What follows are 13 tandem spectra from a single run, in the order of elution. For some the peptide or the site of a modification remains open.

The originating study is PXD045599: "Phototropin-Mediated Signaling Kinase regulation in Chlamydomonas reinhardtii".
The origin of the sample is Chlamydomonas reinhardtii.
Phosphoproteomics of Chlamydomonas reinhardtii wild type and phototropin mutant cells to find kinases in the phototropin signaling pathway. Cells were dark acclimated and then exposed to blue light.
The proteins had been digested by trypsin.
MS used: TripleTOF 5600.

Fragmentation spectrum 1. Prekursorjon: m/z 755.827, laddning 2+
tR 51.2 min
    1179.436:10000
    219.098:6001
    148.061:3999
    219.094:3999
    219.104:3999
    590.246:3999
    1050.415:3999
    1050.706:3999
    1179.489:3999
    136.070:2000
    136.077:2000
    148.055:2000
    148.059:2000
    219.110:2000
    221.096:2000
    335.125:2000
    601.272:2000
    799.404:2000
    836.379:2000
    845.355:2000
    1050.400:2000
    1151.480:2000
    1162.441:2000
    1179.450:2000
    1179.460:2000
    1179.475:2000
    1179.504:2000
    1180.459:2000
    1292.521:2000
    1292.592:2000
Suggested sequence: YGNDDDRVDEIAE, probability 0.85
Theoretical neutral mass: 1509.6219 Da
Interpreted peaks: 136.08 is immonium Y; 148.06 is y1; 219.10 is y2; 221.10 is b2; 1050.42 is b9; 1162.44 is b10-NH3; 1179.45 is b10; 1292.52 is b11

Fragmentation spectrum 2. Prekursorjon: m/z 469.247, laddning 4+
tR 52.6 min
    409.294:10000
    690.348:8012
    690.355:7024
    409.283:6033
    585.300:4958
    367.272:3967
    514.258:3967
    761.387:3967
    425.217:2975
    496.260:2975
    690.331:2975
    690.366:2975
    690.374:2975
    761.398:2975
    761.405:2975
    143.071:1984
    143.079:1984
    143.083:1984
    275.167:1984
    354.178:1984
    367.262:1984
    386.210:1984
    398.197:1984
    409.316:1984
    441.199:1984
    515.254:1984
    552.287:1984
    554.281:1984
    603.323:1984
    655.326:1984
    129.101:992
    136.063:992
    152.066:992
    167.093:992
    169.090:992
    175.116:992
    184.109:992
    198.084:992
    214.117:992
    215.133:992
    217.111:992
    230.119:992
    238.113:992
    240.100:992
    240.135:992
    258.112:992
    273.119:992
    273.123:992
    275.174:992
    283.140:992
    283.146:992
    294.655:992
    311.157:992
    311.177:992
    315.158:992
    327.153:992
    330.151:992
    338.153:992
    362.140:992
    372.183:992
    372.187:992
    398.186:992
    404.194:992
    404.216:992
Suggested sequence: AAATGAAAAAGSQLASAQEAGK selected as M+1, probability 0.90
Theoretical neutral mass: 1871.9337 Da; From protein: Uncharacterized protein (CHLRE_06g263250v5, A0A2K3DMT2)
Interpreted peaks: 143.08 is b2; 214.12 is b3; 240.10 is internal-EAG-H2O; 258.11 is internal-EAG; 273.12 is internal-GSQ; 275.17 is y3; 354.18 is b5-H2O; 372.19 is b5; 386.21 is y4-H2O; 404.22 is y4; 425.22 is b6-H2O; 496.26 is b7-H2O; 514.26 is b7; 515.25 is y5-NH3; 585.30 is b8; 603.32 is y6; 690.35 is y7; 761.39 is y8

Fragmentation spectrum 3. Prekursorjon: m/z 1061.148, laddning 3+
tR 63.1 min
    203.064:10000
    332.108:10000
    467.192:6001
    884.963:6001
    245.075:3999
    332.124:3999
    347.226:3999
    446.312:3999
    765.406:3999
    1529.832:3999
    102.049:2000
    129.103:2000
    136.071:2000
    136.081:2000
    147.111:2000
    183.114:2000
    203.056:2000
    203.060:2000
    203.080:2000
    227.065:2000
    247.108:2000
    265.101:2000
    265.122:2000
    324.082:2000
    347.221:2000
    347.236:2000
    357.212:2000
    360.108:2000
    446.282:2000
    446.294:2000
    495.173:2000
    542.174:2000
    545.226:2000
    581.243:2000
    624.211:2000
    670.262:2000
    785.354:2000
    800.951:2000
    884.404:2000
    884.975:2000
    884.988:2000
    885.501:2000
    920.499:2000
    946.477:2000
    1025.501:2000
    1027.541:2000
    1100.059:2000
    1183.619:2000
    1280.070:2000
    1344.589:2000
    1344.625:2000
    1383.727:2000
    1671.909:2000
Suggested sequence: SDEYEDDEEDDAPAAPKDDDVDVTVVTVK, probability 0.90
Theoretical neutral mass: 3180.3630 Da; From protein: Protein disulfide-isomerase (PDI, O48949)
Interpreted peaks: 129.10 is y1-H2O; 147.11 is y1; 203.06 is b2; 332.11 is b3; 347.23 is y3; 446.29 is y4; 495.17 is b4; 624.21 is b5; 765.41 is y14++; 884.98 is y17++; 920.50 is y18++; 1529.83 is y14; 1671.91 is y16

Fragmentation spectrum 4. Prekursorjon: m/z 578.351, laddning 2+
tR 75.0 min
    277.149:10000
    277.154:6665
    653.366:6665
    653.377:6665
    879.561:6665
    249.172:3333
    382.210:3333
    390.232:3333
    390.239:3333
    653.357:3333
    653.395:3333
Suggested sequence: YLLLPVNAPR, probability 0.80
Interpreted peaks: 277.15 is b2; 382.21 is internal-PVNA; 390.24 is b3; 653.38 is y6

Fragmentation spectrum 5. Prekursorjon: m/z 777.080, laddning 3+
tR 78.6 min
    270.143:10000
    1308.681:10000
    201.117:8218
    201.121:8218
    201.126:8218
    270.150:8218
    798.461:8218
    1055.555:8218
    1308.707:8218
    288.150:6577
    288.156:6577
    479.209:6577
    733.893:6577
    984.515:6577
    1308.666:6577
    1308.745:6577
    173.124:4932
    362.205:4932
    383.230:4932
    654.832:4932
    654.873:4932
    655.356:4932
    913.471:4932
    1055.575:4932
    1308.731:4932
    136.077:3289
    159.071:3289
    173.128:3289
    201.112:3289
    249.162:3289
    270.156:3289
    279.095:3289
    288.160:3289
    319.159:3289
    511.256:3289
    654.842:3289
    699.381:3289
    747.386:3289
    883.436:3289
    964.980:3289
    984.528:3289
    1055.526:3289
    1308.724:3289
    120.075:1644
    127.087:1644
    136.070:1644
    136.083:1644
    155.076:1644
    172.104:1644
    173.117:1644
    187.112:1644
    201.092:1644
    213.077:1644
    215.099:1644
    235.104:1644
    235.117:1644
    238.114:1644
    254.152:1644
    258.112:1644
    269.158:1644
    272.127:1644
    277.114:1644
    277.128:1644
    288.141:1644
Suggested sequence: SLSLYDIAGTPGVAADVSHINTK, probability 0.99
Theoretical neutral mass: 2328.1961 Da
Interpreted peaks: 136.08 is immonium Y; 173.13 is a2; 201.12 is b2; 254.15 is internal-PGV; 270.14 is b3-H2O; 288.16 is b3; 362.21 is y3; 383.23 is b4-H2O; 511.26 is internal-PGVAAD; 654.84 is y13++; 699.38 is y6; 733.89 is y15++; 798.46 is y7; 913.47 is y8; 964.98 is y19++; 984.52 is y9; 1055.56 is y10; 1308.68 is y13

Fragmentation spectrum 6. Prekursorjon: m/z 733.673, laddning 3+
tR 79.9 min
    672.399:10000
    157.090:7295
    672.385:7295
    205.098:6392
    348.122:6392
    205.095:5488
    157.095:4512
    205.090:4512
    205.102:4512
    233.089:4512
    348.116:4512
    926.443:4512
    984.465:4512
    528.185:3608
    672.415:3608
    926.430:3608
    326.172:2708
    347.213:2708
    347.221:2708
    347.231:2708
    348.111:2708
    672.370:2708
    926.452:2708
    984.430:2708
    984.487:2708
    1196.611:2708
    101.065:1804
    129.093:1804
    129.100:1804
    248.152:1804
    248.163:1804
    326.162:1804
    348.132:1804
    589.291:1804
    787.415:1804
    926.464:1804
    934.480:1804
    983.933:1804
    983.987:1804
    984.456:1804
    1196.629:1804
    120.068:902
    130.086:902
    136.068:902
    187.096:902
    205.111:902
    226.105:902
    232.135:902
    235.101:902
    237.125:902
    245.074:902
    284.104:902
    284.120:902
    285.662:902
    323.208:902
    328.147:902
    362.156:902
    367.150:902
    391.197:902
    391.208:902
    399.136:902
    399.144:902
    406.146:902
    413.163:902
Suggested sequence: TMDPADEDKFDFDPLDVTK, probability 0.90
Theoretical neutral mass: 2197.9725 Da
Interpreted peaks: 129.10 is y1-H2O; 130.09 is y1-NH3; 205.10 is a2; 248.16 is y2; 284.12 is internal-DPA; 326.17 is internal-DPL; 347.23 is y3; 348.12 is b3; 391.20 is internal-DKF; 413.16 is internal-PADE; 672.40 is y6; 787.42 is y7; 926.43 is y16++; 934.48 is y8; 983.93 is y17++; 984.43 is y17++ iso1

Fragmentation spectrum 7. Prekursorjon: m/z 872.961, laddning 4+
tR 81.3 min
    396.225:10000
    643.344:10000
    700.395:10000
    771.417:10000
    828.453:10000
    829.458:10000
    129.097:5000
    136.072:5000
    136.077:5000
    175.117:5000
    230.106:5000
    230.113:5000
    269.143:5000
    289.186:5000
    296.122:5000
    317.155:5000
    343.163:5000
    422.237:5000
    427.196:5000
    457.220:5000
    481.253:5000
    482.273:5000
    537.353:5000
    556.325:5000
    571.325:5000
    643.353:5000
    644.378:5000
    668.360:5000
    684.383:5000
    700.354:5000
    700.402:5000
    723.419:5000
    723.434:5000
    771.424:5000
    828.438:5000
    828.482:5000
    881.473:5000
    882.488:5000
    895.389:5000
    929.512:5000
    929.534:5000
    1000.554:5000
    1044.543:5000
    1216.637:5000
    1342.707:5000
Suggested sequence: RPAVLADGTYATQSAVAEVSSASALAATGAGSGPNLR selected as M+1, probability 0.85
Theoretical neutral mass: 3486.7703 Da; From protein: Coatomer subunit beta (CHLRE_04g217921v5, A0A2K3DTG4)
Interpreted peaks: 136.08 is immonium Y; 175.12 is y1; 230.11 is internal-ASA; 482.27 is y4-NH3; 537.35 is b5; 556.33 is y5; 643.35 is y6; 723.42 is b7; 771.42 is y8; 828.44 is y9; 881.47 is b9; 1044.54 is b10; 1216.64 is b12; 1342.71 is y15

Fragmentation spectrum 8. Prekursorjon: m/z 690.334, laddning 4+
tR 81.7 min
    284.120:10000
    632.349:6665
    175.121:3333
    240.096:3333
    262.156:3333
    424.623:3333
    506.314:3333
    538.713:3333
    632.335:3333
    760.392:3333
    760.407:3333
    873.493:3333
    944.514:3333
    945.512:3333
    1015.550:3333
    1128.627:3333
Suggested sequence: RRSS(+79.97)S(+79.97)NGVAAPDAAELAALQQELSR selected as M+1, probability 0.25; alternatively RRS(+79.97)SS(+79.97)NGVAAPDAAELAALQQELSR selected as M+1, probability 0.25; alternatively RRS(+79.97)S(+79.97)SNGVAAPDAAELAALQQELSR selected as M+1, probability 0.25; alternatively RRS(+79.97)SS(+79.97)N(+0.98)GVAAPDAAELAALQQELSR, probability 0.10
From protein: Uncharacterized protein (CHLRE_06g301850v5, A0A2K3DR43)
Interpreted peaks (first sequence): 175.12 is y1; 262.16 is y2; 284.12 is b4++; 632.34 is y5; 760.39 is y6; 873.49 is y7; 944.51 is y8; 945.51 is y8 iso1; 1015.55 is y9; 1128.63 is y10

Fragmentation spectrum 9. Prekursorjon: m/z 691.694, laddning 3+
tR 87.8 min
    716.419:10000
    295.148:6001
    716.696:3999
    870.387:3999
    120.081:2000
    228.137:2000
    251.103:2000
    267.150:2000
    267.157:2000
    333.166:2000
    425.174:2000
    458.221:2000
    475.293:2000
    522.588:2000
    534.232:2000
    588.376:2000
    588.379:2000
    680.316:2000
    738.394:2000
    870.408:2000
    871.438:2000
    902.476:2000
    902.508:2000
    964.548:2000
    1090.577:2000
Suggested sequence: FFGYGVQALSTGEGALGSLAK, probability 0.90
Theoretical neutral mass: 2072.0579 Da; From protein: Chlorophyll a-b binding protein CP29 (Lhcb4, Q93WD2)
Interpreted peaks: 120.08 is immonium F; 228.14 is internal-VQ; 267.15 is a2; 295.15 is b2; 475.29 is y5; 588.38 is y6; 716.42 is y8; 870.41 is b8; 902.51 is y10; 1090.58 is y12

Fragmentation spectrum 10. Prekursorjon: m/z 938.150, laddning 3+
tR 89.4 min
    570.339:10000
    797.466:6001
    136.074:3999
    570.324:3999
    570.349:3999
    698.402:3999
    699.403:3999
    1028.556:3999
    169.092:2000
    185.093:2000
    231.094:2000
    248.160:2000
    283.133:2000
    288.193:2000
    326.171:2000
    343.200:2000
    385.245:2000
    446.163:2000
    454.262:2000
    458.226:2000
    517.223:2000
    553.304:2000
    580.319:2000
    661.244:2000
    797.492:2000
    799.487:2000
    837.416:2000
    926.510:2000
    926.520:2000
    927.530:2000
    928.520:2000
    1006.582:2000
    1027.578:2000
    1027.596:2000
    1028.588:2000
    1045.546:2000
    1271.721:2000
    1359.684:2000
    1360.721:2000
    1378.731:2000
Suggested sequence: VPASVPISYNFDSYMLTEVQPGQLR selected as M+1, probability 0.85; alternatively VPASVPISYN(+0.98)FDSYMLTEVQPGQLR, probability 0.05
The 1 Da shift has two readings: isotope or deamidation.
Theoretical neutral mass: 2810.3949 Da; From protein: cytochrome-c oxidase (cox2b, Q9AU02)
Interpreted peaks (first sequence): 136.07 is immonium Y; 454.26 is b5; 458.23 is internal-TEVQ; 553.30 is y5-NH3; 570.34 is y5; 698.40 is y6; 699.40 is y6 iso1; 797.47 is y7; 926.51 is y8; 1027.58 is y9; 1028.56 is b10; 1028.59 is y9 iso1; 1359.68 is b13-H2O

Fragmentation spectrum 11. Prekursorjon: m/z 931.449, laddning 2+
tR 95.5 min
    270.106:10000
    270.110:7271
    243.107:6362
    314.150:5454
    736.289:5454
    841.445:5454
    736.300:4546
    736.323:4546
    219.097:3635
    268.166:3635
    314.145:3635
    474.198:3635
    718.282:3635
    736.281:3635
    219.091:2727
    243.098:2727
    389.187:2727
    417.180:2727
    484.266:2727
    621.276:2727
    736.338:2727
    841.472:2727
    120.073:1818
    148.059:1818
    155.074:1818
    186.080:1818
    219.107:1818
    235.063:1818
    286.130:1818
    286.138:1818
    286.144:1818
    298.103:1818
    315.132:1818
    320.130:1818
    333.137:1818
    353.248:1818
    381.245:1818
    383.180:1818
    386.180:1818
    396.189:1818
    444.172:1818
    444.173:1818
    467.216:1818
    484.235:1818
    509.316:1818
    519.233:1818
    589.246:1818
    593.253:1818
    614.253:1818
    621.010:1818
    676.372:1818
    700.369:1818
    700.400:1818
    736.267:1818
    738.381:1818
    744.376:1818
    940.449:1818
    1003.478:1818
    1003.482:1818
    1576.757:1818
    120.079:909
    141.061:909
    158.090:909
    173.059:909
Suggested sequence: GDLPGDFGFDPLGLGANAE, probability 0.75
Interpreted peaks: 120.08 is immonium F; 148.06 is y1; 173.06 is b2; 219.10 is y2; 286.14 is b3; 315.13 is y3-H2O; 333.14 is y3; 444.17 is y5-NH3; 744.38 is y8; 841.45 is y9; 1576.76 is y16

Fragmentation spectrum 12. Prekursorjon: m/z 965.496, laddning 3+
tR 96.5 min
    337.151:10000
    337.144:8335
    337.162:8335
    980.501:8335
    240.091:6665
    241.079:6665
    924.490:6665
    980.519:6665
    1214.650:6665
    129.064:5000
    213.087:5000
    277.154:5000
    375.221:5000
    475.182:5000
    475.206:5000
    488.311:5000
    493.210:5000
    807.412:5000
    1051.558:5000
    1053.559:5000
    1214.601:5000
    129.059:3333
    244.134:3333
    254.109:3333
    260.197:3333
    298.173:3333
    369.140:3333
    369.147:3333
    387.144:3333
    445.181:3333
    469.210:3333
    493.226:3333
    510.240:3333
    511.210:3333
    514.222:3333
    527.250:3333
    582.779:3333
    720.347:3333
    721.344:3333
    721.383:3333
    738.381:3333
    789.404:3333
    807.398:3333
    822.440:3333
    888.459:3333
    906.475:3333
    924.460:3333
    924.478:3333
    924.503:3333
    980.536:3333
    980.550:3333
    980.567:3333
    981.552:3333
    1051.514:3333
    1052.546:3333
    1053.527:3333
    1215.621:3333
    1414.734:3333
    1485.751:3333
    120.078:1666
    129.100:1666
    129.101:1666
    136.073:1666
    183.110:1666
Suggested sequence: QPQSSPLSVEEQVASLYAGTNGYLDKL, probability 0.90
Theoretical neutral mass: 2893.4345 Da; From protein: ATP synthase subunit alpha, chloroplastic (atpA, P26526)
Interpreted peaks: 136.07 is immonium Y; 260.20 is y2; 337.15 is b3-NH3; 375.22 is y3; 488.31 is y4; 510.24 is b5-H2O; 511.21 is b5-NH3; 721.34 is b7-NH3; 738.38 is b7; 807.40 is b8-H2O; 822.44 is y7; 906.48 is b9-H2O; 924.48 is b9; 980.50 is y9; 1051.56 is y10; 1053.53 is b10; 1214.60 is y11; 1414.73 is y13; 1485.75 is y14

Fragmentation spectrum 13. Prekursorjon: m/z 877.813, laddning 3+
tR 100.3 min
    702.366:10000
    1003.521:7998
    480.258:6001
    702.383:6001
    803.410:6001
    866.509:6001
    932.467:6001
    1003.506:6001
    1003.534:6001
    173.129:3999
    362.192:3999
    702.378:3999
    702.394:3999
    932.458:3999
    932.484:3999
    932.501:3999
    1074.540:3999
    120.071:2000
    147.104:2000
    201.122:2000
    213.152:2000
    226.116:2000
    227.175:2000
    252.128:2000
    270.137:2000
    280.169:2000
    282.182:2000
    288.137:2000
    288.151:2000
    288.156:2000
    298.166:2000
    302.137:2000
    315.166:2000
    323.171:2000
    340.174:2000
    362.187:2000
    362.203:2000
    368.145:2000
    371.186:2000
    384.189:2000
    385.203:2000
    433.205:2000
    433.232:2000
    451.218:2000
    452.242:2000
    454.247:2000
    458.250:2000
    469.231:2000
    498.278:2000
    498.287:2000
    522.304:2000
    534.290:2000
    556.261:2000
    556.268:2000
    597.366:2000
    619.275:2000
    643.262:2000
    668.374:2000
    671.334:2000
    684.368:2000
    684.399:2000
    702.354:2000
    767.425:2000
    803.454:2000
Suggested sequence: TVSPISSLVLFVEGGAAAETPATAGASK, probability 0.90
Theoretical neutral mass: 2630.3803 Da; From protein: Uncharacterized protein (CHLRE_12g509750v5, A8IKI9)
Interpreted peaks: 173.13 is a2; 201.12 is b2; 288.16 is b3; 302.14 is internal-AET; 362.20 is y4; 385.20 is b4; 433.21 is internal-FVEG; 498.29 is b5; 534.29 is y6; 684.37 is y8-H2O; 702.38 is y8; 767.43 is b8-H2O; 803.41 is y9; 866.51 is b9-H2O; 932.47 is y10; 1003.51 is y11; 1074.54 is y12